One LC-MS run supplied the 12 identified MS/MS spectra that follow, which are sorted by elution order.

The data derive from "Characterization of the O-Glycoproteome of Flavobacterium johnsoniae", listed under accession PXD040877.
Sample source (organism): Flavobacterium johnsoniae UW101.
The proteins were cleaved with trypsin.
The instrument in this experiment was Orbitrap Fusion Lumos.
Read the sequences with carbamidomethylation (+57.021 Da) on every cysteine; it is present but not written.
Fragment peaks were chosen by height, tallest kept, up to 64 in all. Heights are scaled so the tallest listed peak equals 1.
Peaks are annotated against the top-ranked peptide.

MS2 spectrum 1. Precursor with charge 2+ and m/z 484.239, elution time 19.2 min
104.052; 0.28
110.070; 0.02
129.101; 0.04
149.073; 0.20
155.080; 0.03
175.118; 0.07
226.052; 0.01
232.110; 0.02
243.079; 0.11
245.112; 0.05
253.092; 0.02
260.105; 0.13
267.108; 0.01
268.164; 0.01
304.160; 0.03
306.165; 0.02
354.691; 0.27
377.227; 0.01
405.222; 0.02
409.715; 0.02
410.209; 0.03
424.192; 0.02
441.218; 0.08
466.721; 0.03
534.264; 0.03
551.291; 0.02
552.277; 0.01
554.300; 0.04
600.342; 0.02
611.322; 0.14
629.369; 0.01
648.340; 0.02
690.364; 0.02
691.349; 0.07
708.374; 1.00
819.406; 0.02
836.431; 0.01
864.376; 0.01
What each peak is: {"y(1)": 175.118, "y(2)": 304.160, "y(3)": 441.218, "y(4)": 554.300, "y(5)": 611.322, "y(5)^2": 306.165, "y(6)": 708.374, "y(6)^2": 354.691, "y(7)": 836.431, "b(2)": 260.105, "y(3)-NH3": 424.192, "y(6)-H2O": 690.364, "y(6)-NH3": 691.349, "y(7)-NH3": 819.406, "y(7)-H2O^2": 409.715, "y(7)-NH3^2": 410.209, "b(2)-NH3": 243.079, "a(2)": 232.110, "int(PG)": 155.080, "int(HE)": 267.108, "int(PGI)": 268.164, "int(PGIH)": 405.222, "int(PGIHE)": 534.264, "M immonium": 104.052, "H immonium": 110.070}
Peptide matches:
1) MQPGIHER [very high]
Modified residues: none; Bond coverage: 7 of 7; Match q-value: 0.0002; Order not shown by the fragments: none

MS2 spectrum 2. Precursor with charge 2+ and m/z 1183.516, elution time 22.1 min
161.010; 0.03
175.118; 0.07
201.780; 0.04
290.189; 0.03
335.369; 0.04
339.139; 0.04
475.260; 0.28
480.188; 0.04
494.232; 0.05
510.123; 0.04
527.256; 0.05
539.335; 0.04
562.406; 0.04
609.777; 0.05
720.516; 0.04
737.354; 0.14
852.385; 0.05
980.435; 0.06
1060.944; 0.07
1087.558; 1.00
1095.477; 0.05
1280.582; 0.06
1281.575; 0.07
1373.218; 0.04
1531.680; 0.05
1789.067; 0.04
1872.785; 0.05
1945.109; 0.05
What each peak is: {"y(1)": 175.118, "y(5)": 475.260, "y(7)": 737.354, "y(8)": 852.385, "y(9)": 980.435, "y(10)": 1095.477, "y(12)": 1280.582, "y(18)": 1872.785, "b(4)": 494.232, "y(20)-NH3^2": 1060.944, "y(12) iso1": 1281.575}
Peptide matches:
1) LDQHGNGNSYGKDQDFDGGSVR [high]
Modified residues: none; Bond coverage: 8 of 21; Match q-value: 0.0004; Order not shown by the fragments: L1-H4, G5-Y10, G11-K12, F16-D17, G18-V21

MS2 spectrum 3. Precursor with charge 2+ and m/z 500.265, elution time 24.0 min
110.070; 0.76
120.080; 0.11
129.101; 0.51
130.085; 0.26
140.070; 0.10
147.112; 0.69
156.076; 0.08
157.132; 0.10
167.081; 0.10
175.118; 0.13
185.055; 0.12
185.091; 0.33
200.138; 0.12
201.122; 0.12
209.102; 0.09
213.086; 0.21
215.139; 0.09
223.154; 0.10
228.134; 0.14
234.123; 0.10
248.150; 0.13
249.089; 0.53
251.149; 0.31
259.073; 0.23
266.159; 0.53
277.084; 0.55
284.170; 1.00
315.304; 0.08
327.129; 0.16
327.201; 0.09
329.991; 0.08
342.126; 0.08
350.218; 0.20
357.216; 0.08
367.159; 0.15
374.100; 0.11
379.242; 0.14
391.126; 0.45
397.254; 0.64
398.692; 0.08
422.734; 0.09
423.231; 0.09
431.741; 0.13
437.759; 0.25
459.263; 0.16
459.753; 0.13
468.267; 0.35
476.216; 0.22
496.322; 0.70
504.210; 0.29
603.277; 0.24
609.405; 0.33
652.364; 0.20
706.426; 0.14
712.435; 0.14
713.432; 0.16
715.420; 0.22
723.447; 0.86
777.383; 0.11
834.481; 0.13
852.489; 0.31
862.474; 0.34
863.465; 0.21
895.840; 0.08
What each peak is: {"y(1)": 147.112, "y(2)": 284.170, "y(3)": 397.254, "y(4)": 496.322, "y(5)": 609.405, "y(6)": 723.447, "y(7)": 852.489, "b(2)": 277.084, "b(3)": 391.126, "b(4)": 504.210, "b(5)": 603.277, "y(1)-H2O": 129.101, "y(1)-NH3": 130.085, "y(2)-H2O": 266.159, "y(3)-H2O": 379.242, "y(6)-NH3": 706.426, "y(7)-H2O": 834.481, "b(2)-CH4SO": 213.086, "b(2)-H2O": 259.073, "b(3)-CH4SO": 327.129, "b(3)-NH3": 374.100, "b(6)-CH4SO": 652.364, "a(2)": 249.089, "a(4)": 476.216, "precursor-CH4SO^2": 468.267, "int(NI-CO)": 200.138, "int(LH-CO)": 223.154, "int(NI)": 228.134, "int(LH)": 251.149, "int(NIV)": 327.201, "int(VLH)": 350.218, "H immonium": 110.070}
Peptide matches:
1) M(ox)ENIVLHK [very high]
Modified residues: oxidation on M1; Bond coverage: 7 of 7; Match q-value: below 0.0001; Order not shown by the fragments: none

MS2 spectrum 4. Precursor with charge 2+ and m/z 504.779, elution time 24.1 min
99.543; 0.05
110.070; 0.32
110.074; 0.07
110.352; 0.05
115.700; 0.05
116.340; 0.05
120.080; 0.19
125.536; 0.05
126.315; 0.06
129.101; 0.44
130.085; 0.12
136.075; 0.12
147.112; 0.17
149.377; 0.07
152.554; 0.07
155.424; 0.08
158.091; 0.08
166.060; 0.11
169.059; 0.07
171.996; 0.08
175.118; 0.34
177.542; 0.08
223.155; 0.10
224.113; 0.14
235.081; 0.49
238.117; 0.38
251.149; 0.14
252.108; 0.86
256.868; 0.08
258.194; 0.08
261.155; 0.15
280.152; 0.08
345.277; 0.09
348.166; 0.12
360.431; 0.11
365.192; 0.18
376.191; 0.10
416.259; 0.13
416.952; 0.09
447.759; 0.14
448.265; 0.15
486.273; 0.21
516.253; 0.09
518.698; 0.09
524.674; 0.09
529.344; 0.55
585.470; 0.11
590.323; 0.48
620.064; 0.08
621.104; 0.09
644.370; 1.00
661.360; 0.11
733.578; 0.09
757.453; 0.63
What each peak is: {"y(1)": 175.118, "y(4)": 416.259, "y(5)": 529.344, "y(6)": 644.370, "y(7)": 757.453, "y(8)^2": 447.759, "b(2)": 252.108, "b(3)": 365.192, "y(1)-NH3": 158.091, "b(2)-NH3": 235.081, "b(3)-NH3": 348.166, "a(2)": 224.113, "int(HI-CO)": 223.155, "int(HI)": 251.149, "H immonium": 110.070}
Peptide matches:
1) NHIDIIGAR [very high]
Modified residues: none; Bond coverage: 6 of 8; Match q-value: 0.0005; Order not shown by the fragments: I6-A8

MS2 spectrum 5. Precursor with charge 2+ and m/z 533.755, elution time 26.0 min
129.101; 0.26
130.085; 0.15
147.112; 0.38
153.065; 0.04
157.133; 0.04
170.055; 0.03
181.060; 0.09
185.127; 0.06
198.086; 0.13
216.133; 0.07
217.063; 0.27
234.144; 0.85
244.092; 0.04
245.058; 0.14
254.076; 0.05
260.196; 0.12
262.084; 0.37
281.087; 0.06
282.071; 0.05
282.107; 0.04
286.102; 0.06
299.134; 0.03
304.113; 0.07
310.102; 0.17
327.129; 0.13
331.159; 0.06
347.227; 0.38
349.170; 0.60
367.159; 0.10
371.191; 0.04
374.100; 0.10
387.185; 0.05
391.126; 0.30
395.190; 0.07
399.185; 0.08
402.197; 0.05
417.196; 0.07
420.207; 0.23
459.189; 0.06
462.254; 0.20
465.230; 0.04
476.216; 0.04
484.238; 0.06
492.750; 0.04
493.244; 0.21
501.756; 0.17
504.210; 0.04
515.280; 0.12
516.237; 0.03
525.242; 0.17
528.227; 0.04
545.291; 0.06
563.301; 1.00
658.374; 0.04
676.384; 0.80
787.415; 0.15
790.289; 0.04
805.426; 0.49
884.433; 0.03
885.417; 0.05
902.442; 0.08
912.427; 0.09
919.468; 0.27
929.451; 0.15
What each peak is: {"y(1)": 147.112, "y(2)": 260.196, "y(3)": 347.227, "y(4)": 462.254, "y(5)": 563.301, "y(6)": 676.384, "y(7)": 805.426, "y(8)": 919.468, "b(2)": 262.084, "b(3)": 391.126, "b(4)": 504.210, "y(1)-H2O": 129.101, "y(1)-NH3": 130.085, "y(5)-H2O": 545.291, "y(6)-H2O": 658.374, "y(7)-H2O": 787.415, "y(8)-NH3": 902.442, "b(2)-CH4SO": 198.086, "b(2)-NH3": 245.058, "b(3)-CH4SO": 327.129, "b(3)-NH3": 374.100, "b(7)-NH3": 790.289, "a(4)": 476.216, "precursor-CH4SO^2": 501.756, "precursor-NH3^2": 525.242, "int(NE)": 244.092, "int(TDS-H2O)": 286.102, "int(TDS)": 304.113, "int(ITDS)": 417.196}
Peptide matches:
1) M(ox)NEITDSLK [very high]
Modified residues: oxidation on M1; Bond coverage: 8 of 8; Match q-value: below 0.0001; Order not shown by the fragments: none

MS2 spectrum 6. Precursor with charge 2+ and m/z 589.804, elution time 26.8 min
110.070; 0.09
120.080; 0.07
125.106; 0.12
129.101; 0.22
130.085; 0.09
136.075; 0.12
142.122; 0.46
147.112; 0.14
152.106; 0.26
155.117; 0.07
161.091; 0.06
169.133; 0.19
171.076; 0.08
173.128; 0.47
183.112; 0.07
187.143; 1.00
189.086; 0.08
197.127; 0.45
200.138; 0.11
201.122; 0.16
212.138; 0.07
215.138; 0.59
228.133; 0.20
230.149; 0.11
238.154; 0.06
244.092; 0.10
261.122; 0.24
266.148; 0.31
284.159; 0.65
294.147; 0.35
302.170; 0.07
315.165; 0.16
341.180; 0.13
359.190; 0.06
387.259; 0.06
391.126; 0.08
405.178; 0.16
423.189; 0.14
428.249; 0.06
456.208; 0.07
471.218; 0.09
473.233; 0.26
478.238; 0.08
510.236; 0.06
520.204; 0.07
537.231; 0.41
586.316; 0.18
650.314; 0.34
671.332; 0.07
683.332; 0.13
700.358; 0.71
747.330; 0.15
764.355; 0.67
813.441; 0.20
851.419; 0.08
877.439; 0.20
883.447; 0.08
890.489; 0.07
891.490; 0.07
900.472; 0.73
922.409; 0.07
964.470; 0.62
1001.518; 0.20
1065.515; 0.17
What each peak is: {"y(1)": 147.112, "y(2)": 294.147, "y(3)": 423.189, "y(4)": 537.231, "y(5)": 650.314, "y(6)": 764.355, "y(7)": 877.439, "y(8)": 964.470, "y(9)": 1065.515, "b(2)": 215.138, "b(3)": 302.170, "y(1)-H2O": 129.101, "y(1)-NH3": 130.085, "y(2)-CH4SO": 230.149, "y(3)-CH4SO": 359.190, "y(3)-H2O": 405.178, "y(4)-CH4SO": 473.233, "y(4)-NH3": 520.204, "y(5)-CH4SO": 586.316, "y(6)-CH4SO": 700.358, "y(6)-NH3": 747.330, "y(7)-CH4SO": 813.441, "y(8)-CH4SO": 900.472, "y(9)-CH4SO": 1001.518, "b(2)-H2O": 197.127, "b(3)-H2O": 284.159, "a(2)": 187.143, "int(TS-CO)": 161.091, "int(TS-H2O)": 171.076, "int(SI-CO)": 173.128, "int(SI-H2O)": 183.112, "int(TS)": 189.086, "int(IN-CO)": 200.138, "int(SI)": 201.122, "int(IN)": 228.133, "int(NE)": 244.092, "int(SIN)": 315.165, "int(NEM(ox))": 391.126, "int(SINL)": 428.249, "int(NLNE)": 471.218}
Peptide matches:
1) LTSINLNEM(ox)K [very high]
Modified residues: oxidation on M9; Bond coverage: 9 of 9; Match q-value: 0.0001; Order not shown by the fragments: none

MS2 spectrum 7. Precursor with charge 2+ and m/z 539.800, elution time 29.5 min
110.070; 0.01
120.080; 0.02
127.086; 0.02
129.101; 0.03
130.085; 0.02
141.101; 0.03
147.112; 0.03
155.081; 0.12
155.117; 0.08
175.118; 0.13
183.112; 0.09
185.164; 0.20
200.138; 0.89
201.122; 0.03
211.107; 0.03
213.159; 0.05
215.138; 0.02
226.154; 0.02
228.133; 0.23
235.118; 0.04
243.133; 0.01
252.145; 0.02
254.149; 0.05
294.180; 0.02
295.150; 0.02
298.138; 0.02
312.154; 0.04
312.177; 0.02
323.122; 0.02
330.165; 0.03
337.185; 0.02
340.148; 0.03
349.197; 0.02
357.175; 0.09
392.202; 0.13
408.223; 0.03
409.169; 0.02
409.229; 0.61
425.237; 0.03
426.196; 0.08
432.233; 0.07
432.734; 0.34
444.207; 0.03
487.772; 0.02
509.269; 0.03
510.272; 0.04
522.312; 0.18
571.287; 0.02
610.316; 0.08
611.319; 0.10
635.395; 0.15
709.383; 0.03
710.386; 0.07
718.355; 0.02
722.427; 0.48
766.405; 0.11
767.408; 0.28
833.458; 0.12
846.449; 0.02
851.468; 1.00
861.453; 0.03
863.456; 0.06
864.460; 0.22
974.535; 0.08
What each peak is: {"y(1)": 175.118, "y(2)": 312.177, "y(3)": 409.229, "y(4)": 522.312, "y(5)": 635.395, "y(6)": 722.427, "y(7)": 851.468, "b(2)": 228.133, "b(3)": 357.175, "b(4)": 444.207, "y(2)-NH3": 295.150, "y(3)-NH3": 392.202, "y(7)-H2O": 833.458, "b(2)-NH3": 211.107, "b(3)-NH3": 340.148, "b(4)-H2O": 426.196, "a(2)": 200.138, "int(SL-H2O)": 183.112, "int(SL)": 201.122, "int(IE-CO)": 215.138, "int(PH)": 235.118, "int(IE)": 243.133, "int(IES-H2O)": 312.154, "int(IES)": 330.165, "H immonium": 110.070}
Peptide matches:
1) NIESLIPHR [very high]
Modified residues: none; Bond coverage: 7 of 8; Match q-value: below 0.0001; Order not shown by the fragments: N1-I2
Probably co-isolated: IVPGVTTNFK, charge 2, m/z 538.31; its peaks: y(1) 147.112, b(2) 213.159, y(2) 294.180, y(3) 408.223, y(4) 509.269, y(5) 610.316, y(6) 709.383, y(7) 766.405, y(8) 863.456

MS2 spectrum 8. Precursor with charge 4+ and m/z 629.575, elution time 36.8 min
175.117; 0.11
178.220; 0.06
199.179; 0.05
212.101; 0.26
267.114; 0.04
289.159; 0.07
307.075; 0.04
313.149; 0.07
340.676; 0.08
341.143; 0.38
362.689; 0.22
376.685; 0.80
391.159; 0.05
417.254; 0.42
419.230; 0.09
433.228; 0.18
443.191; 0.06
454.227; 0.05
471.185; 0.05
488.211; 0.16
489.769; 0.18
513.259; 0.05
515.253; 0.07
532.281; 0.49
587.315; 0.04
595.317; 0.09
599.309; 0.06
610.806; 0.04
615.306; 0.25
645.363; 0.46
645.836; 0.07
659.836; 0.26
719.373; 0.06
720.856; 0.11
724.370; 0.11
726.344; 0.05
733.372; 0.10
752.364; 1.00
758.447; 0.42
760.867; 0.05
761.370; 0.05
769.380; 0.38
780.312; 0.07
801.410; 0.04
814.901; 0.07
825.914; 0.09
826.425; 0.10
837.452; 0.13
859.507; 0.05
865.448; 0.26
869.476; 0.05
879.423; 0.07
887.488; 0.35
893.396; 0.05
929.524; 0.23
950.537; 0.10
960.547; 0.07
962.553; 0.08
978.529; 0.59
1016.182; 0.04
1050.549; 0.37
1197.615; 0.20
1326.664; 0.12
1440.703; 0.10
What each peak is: {"y(1)": 175.117, "y(2)": 289.159, "y(3)": 417.254, "y(4)": 532.281, "y(5)": 645.363, "y(6)": 758.447, "y(7)": 887.488, "y(8)": 1050.549, "y(9)": 1197.615, "y(9)^2": 599.309, "y(10)": 1326.664, "y(11)": 1440.703, "y(11)^2": 720.856, "y(12)^2": 769.380, "y(12)^3": 513.259, "b(5)": 615.306, "b(6)": 752.364, "b(6)^2": 376.685, "b(7)": 865.448, "b(7)^2": 433.228, "b(8)": 978.529, "b(8)^2": 489.769, "b(10)^2": 595.317, "b(11)^2": 659.836, "b(12)^2": 733.372, "b(13)^2": 814.901, "b(14)^2": 879.423, "y(4)-NH3": 515.253, "y(7)-H2O": 869.476, "y(12)-NH3^2": 760.867, "b(12)-H2O^2": 724.370, "a(5)": 587.315, "a(7)": 837.452, "a(8)": 950.537, "int(PN)": 212.101, "int(PNE)": 341.143, "int(NEF)": 391.159, "int(LPNE)": 454.227, "int(PNEF)": 488.211, "int(PNEFYE)": 780.312, "y(12)-NH3^2 iso1": 761.370}
Peptide matches:
1) TDRIEHILPNEFYELIDKNR [very high]
Modified residues: none; Bond coverage: 15 of 19; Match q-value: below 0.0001; Order not shown by the fragments: T1-E5

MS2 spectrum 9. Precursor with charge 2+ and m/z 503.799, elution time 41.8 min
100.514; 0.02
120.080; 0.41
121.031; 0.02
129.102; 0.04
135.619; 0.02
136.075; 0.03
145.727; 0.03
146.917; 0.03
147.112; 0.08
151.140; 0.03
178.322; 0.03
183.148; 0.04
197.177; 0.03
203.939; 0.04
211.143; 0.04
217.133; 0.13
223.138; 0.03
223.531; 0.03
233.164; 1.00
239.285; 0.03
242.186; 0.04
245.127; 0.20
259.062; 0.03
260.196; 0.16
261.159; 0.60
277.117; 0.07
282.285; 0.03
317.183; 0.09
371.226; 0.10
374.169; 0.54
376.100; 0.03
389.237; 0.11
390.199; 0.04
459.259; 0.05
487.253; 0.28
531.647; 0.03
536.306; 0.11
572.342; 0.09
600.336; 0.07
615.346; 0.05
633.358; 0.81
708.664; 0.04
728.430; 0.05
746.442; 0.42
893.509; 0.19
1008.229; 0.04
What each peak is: {"y(1)": 147.112, "y(2)": 260.196, "y(3)": 389.237, "y(4)": 536.306, "y(5)": 633.358, "y(5)^2": 317.183, "y(6)": 746.442, "y(7)": 893.509, "b(2)": 261.159, "y(1)-H2O": 129.102, "y(2)-H2O": 242.186, "y(3)-H2O": 371.226, "y(5)-H2O": 615.346, "y(6)-H2O": 728.430, "a(2)": 233.164, "int(LP-CO)": 183.148, "int(LP)": 211.143, "int(PF-CO)": 217.133, "int(PF)": 245.127, "int(FE)": 277.117, "int(PFE)": 374.169, "int(FEL)": 390.199, "int(LPFE)": 487.253, "F immonium": 120.080}
Peptide matches:
1) IFLPFELK [very high]
Modified residues: none; Bond coverage: 7 of 7; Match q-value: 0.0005; Order not shown by the fragments: none

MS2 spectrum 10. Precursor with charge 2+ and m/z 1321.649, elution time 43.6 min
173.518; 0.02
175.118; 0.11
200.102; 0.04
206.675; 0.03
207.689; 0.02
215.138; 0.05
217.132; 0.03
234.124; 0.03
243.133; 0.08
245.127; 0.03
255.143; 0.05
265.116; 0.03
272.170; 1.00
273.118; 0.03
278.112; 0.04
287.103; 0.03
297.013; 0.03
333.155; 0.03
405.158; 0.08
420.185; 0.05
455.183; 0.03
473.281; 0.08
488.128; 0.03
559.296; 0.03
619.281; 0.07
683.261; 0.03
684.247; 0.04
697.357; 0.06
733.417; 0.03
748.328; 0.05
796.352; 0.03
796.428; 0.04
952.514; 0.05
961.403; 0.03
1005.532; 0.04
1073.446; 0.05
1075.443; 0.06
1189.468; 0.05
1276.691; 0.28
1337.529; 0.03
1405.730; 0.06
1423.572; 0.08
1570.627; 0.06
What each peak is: {"y(1)": 175.118, "y(2)": 272.170, "y(6)": 697.357, "y(7)": 796.428, "y(9)": 952.514, "y(12)": 1276.691, "y(13)": 1405.730, "b(2)": 200.102, "b(6)": 619.281, "y(2)-NH3": 255.143, "b(5)-NH3": 455.183, "int(TI)": 215.138, "int(FP-CO)": 217.132, "int(IE)": 243.133, "int(FP)": 245.127, "int(SAN)": 273.118, "int(ANF)": 333.155, "int(PFC)": 405.158, "int(SANF)": 420.185, "int(PFCTIE)": 748.328}
Peptide matches:
1) AQSANFPFCTIEPNIGVVNVPDPR [high]
Modified residues: only the fixed ones; Bond coverage: 9 of 23; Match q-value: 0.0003; Order not shown by the fragments: A1-Q2, S3-F6, P7-I11, P13-I15, G16-V17, N19-D22

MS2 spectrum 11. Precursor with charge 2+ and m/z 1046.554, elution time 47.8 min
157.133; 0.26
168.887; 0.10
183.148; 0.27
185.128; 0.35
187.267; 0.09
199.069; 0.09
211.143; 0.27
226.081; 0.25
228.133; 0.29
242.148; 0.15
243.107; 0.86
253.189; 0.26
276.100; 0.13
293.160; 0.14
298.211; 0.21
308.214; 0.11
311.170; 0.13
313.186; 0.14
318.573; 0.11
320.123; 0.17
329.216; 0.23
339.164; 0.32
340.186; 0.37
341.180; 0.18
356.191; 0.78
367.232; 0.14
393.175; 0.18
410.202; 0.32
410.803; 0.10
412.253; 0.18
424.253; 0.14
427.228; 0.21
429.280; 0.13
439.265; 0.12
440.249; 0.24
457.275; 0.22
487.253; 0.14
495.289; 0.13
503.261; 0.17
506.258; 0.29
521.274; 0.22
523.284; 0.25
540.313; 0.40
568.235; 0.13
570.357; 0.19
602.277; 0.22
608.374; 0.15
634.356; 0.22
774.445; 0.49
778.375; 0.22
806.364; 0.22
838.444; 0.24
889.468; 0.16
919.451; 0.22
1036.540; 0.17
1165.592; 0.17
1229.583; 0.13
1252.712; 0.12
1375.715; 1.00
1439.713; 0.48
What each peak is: {"y(4)": 521.274, "y(5)": 634.356, "y(7)": 838.444, "y(10)": 1229.583, "y(12)": 1439.713, "b(2)": 185.128, "b(3)": 298.211, "b(4)": 412.253, "b(5)": 540.313, "y(3)-CH4SO": 329.216, "y(4)-CH4SO": 457.275, "y(4)-H2O": 503.261, "y(5)-CH4SO": 570.357, "y(7)-CH4SO": 774.445, "y(8)-CH4SO": 889.468, "y(9)-CH4SO": 1036.540, "y(12)-CH4SO": 1375.715, "b(5)-NH3": 523.284, "a(2)": 157.133, "int(FDG)": 320.123, "int(PLE)": 340.186, "int(INQ)": 356.191, "int(PLEF)": 487.253, "int(PLEFD)": 602.277}
Peptide matches:
1) ALINQLPLEFDGFIQM(ox)VK [very high]
Modified residues: oxidation on M16; Bond coverage: 9 of 17; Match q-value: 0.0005; Order not shown by the fragments: A1-L2, P7-L8, E9-D11, G12-F13, Q15-K18

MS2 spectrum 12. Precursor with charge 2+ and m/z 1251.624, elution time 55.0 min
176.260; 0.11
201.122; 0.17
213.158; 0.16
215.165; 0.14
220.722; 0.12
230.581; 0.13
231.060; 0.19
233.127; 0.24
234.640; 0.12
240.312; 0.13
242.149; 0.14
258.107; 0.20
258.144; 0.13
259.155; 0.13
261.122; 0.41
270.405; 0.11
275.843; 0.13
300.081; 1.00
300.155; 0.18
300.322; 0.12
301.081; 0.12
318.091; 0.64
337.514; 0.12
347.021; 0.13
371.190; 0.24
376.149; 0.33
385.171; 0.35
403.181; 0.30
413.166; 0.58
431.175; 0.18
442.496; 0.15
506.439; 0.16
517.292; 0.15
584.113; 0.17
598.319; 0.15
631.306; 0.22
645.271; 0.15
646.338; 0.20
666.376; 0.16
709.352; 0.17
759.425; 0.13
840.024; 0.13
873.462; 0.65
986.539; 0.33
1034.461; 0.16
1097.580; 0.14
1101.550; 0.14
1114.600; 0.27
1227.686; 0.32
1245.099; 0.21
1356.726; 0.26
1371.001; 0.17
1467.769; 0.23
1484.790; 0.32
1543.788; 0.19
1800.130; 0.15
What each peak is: {"y(4)": 517.292, "y(5)": 646.338, "y(6)": 759.425, "y(7)": 873.462, "y(8)": 986.539, "y(9)": 1114.600, "y(10)": 1227.686, "y(11)": 1356.726, "y(12)": 1484.790, "b(2)": 231.060, "b(3)": 318.091, "b(4)": 431.175, "b(6)": 645.271, "y(2)-H2O": 258.144, "y(9)-NH3": 1097.580, "y(12)-NH3": 1467.769, "b(3)-H2O": 300.081, "b(4)-H2O": 413.166, "a(4)": 403.181, "int(SL)": 201.122, "int(LV)": 213.158, "int(PY-CO)": 233.127, "int(IQ)": 242.149, "int(QE)": 258.107, "int(PY)": 261.122, "int(IQE)": 371.190, "int(DPY)": 376.149, "int(PYIQE)": 631.306}
Peptide matches:
1) DDSLVDPYIQELQLNLEQIEK [very high]
Modified residues: none; Bond coverage: 13 of 20; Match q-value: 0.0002; Order not shown by the fragments: V5-D6, P7-I9, Q18-K21